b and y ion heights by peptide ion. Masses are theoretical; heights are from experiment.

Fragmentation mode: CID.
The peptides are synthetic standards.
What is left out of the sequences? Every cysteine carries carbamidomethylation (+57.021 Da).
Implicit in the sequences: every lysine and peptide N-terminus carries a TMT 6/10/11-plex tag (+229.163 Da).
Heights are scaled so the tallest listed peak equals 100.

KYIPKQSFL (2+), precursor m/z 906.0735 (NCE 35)
531.331=3 y7(2+)
587.428=29 b1
659.447=22 b5(2+)
723.476=47 b6(2+)
750.491=37 b2
766.992=47 b7(2+)
840.526=46 b8(2+)
851.519=6 y5
863.576=69 b3
948.572=100 y6
1061.656=16 y7
1224.719=31 y8
1317.886=2 b5

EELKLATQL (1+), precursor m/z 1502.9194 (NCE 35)
488.255=5 b2
601.339=5 b3
902.587=12 y6
958.597=97 b4
1015.671=16 y7
1071.681=87 b5
1142.719=100 b6
1144.714=21 y8
1243.766=46 b7
1371.825=96 b8

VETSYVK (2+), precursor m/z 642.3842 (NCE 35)
329.239=51 b1
363.223=4 y4(2+)
376.276=77 y1
413.747=6 y5(2+)
458.281=77 b2
475.344=47 y2
478.269=11 y6(2+)
559.329=43 b3
638.407=6 y3
646.361=6 b4
725.440=49 y4
809.424=47 b5
826.487=87 y5
908.493=53 b6
955.530=100 y6

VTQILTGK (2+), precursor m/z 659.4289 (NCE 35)
329.239=46 b1
376.276=32 y1
430.286=22 b2
433.297=44 y2
534.345=71 y3
558.345=65 b3
647.429=75 y4
671.429=49 b4
760.513=44 y5
784.513=47 b5
885.561=30 b6
888.572=25 y6
942.582=11 b7
989.619=100 y7

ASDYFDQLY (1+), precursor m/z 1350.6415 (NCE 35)
503.266=27 b3
666.330=12 b4
813.398=14 b5
928.425=100 b6
1056.484=68 b7
1169.568=70 b8

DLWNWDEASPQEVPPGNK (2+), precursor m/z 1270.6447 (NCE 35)
376.276=1 y1
458.281=2 b2
490.319=2 y2
547.340=7 y3
644.393=16 y4
741.446=100 y5
758.403=6 b4
840.514=9 y6
944.483=7 b5
969.557=2 y7
1059.510=26 b6
1188.552=13 b7
1194.668=23 y9
1259.589=2 b8
1281.700=3 y10
1346.621=26 b9
1352.737=4 y11
1481.780=7 y12
1571.733=3 b11
1596.807=3 y13
1700.775=15 b12
1782.886=6 y14
1799.844=48 b13
1896.897=2 b14

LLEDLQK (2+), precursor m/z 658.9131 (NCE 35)
343.254=30 b1
376.276=23 y1
456.338=21 b2
487.790=6 y6(2+)
504.334=16 y2
585.381=30 b3
617.418=90 y3
700.408=100 b4
732.445=31 y4
813.492=14 b5
861.488=26 y5
941.551=19 b6
974.572=46 y6

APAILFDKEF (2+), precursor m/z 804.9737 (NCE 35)
295.129=2 y2
301.207=33 b1
398.260=4 b2
469.297=13 b3
514.287=4 y6(2+)
570.829=2 y7(2+)
582.381=23 b4
606.347=5 y8(2+)
652.387=90 y3
654.874=12 y9(2+)
657.913=61 b8(2+)
695.465=32 b5
722.434=83 b9(2+)
767.414=24 y4
842.534=12 b6
914.482=33 y5
957.561=70 b7
1027.566=40 y6
1140.650=12 y7
1211.687=4 y8
1308.740=100 y9
1314.819=5 b8

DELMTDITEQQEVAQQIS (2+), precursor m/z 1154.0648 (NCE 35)
345.197=18 b1
474.240=18 b2
475.251=7 y4
546.288=11 y5
587.324=21 b3
645.357=7 y6
718.364=25 b4
774.399=14 y7
819.412=18 b5
902.458=29 y8
934.439=43 b6
1030.516=86 y9
1047.523=100 b7
1260.607=50 y11
1277.613=89 b9
1373.691=11 y12
1405.672=36 b10
1488.718=7 y13
1533.730=18 b11
1589.765=11 y14
1662.773=14 b12
1720.806=7 y15
1761.841=57 b13
1832.879=32 b14
1833.890=18 y16
1960.937=21 b15
1962.932=7 y17

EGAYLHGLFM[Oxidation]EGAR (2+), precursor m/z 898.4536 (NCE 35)
303.178=14 y3
359.213=26 b1
416.234=13 b2
420.208=1 y7(2+)
432.220=4 y4
479.253=6 b7(2+)
487.271=35 b3
517.248=1 y9(2+)
535.795=4 b8(2+)
573.790=2 y10(2+)
579.255=5 y5
609.329=5 b9(2+)
650.335=69 b4
655.322=1 y11(2+)
682.847=4 b10(2+)
690.840=4 y12(2+)
719.351=16 y13(2+)
726.324=18 y6
747.368=11 b11(2+)
763.419=100 b5
775.879=14 b12(2+)
811.398=12 b13(2+)
839.408=8 y7
900.478=14 b6
957.499=16 b7
1033.488=45 y9
1070.583=23 b8
1146.572=25 y10
1217.652=21 b9
1309.636=16 y11
1364.687=3 b10
1380.673=5 y12
1437.694=19 y13
1493.730=16 b11
1550.751=1 b12
1621.788=7 b13